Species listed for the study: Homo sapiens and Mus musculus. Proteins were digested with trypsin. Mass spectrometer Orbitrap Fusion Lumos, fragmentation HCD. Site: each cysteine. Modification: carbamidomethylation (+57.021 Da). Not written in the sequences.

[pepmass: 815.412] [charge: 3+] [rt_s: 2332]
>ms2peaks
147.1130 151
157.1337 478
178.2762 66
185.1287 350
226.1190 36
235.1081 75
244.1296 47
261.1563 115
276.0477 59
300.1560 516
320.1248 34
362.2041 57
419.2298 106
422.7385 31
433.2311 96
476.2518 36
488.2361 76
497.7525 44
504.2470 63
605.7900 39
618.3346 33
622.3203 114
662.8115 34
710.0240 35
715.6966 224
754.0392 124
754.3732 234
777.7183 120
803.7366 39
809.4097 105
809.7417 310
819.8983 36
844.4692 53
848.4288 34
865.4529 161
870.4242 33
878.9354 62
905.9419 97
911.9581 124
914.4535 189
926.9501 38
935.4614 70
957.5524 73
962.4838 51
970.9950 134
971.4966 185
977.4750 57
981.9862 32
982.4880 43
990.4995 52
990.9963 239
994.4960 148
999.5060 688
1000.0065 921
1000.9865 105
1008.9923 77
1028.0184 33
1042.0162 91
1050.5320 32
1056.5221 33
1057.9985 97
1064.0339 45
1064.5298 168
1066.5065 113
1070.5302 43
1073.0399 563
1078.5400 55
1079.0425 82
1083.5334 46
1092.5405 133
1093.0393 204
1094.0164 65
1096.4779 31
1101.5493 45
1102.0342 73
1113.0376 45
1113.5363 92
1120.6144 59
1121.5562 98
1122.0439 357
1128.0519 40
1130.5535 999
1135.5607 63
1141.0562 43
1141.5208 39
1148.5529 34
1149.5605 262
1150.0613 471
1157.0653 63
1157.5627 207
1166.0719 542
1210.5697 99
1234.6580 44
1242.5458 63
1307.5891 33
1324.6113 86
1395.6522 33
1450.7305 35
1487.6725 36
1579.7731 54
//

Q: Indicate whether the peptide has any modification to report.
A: None to report.

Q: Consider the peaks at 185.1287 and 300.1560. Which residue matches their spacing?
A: The spacing comes out at 115.0273. That corresponds to aspartate (D), residue mass 115.0269.

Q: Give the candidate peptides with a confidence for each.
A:
* LADFGLARLYNSEESRPYTNK, confident, 99%

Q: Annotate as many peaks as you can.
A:
y1: 147.1130
y2: 261.1563
y3: 362.2041
y5: 622.3203
y7: 865.4529
y7++: 433.2311
y8: 994.4960
y8++: 497.7525
y10: 1210.5697
y10++: 605.7900
y11: 1324.6113
y11++: 662.8115
y12: 1487.6725
y14++: 878.9354
y15++: 914.4535
y16++: 970.9950
y17++: 999.5060
y18++: 1073.0399
y18+++: 715.6966
y19++: 1130.5535
y19+++: 754.0392
y20++: 1166.0719
y20+++: 777.7183
b2: 185.1287
b3: 300.1560
b5: 504.2470
b8: 844.4692
b8++: 422.7385
b9: 957.5524
b10: 1120.6144
b11: 1234.6580
b13: 1450.7305
b14: 1579.7731
b16++: 911.9581
b18++: 1042.0162
b19++: 1092.5405
b20++: 1149.5605
y2-NH3: 244.1296
y7-NH3: 848.4288
y8-NH3: 977.4750
y11-NH3: 1307.5891
y14-NH3++: 870.4242
y15-NH3++: 905.9419
y16-NH3++: 962.4838
y17-H2O++: 990.4995
y17-NH3++: 990.9963
y18-H2O++: 1064.0339
y18-NH3++: 1064.5298
y19-H2O++: 1121.5562
y19-NH3++: 1122.0439
y20-H2O++: 1157.0653
y20-NH3++: 1157.5627
b19-H2O++: 1083.5334
b20-NH3++: 1141.0562
a2: 157.1337
a5: 476.2518
precursor-H2O+++: 809.4097
precursor-NH3+++: 809.7417
internal DFG: 320.1248
y19+++ isotope: 754.3732
y16++ isotope: 971.4966
y17++ isotope: 1000.0065
b19++ isotope: 1093.0393
b20++ isotope: 1150.0613